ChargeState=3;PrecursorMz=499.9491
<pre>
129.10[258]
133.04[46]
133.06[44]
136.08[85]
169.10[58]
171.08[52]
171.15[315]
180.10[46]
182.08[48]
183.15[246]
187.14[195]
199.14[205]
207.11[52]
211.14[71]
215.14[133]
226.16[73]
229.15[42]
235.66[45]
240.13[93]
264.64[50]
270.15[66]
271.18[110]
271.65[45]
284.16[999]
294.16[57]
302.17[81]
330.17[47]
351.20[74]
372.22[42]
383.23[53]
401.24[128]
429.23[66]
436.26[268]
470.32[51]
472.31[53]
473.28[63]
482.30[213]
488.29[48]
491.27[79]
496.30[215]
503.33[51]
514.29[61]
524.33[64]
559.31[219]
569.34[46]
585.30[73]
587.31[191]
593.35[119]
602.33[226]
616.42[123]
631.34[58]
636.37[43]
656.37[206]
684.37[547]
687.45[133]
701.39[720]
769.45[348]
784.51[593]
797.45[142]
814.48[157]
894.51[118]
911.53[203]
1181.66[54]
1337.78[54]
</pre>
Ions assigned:
133.06	y1
473.28	y4
602.33	y5
701.39	y6
351.20	y6 2+
814.48	y7
911.53	y8
587.31	b5
294.16	b5 2+
684.37	b6
797.45	b7
1181.66	b10
585.30	y5-NH3
894.51	y8-NH3
559.31	a5
656.37	a6
769.45	a7
133.04	imm(C(cam))
Best match: RKAAC(+57.02)PIVERLAN
Probability: 99%
Matched intensity: 37%
Bonds covered: 7 of 12
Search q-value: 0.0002
Precursor neutral mass: 1496.825 Da
Cleavage: one end was not made by the enzyme

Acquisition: Biological source: Caenorhabditis elegans. Enzyme used for proteolysis: chymotrypsin.